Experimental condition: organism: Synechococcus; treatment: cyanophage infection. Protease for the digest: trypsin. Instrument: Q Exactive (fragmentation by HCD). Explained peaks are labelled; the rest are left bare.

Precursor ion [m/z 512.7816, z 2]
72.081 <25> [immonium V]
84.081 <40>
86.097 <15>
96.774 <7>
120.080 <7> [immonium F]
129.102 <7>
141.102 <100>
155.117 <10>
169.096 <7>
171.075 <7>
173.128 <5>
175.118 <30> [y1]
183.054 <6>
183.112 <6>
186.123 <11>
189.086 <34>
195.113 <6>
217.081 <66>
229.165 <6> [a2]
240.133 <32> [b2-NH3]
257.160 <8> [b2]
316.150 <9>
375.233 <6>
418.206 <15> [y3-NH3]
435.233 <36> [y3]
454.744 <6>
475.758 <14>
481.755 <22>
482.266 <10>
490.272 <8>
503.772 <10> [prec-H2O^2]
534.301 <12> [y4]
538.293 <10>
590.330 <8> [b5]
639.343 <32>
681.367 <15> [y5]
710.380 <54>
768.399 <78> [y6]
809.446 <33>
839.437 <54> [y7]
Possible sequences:
* K(cam)ASFVPYR	45%
* (cam)-KASFVPYR	45%
Observed mass: 1023.549 Da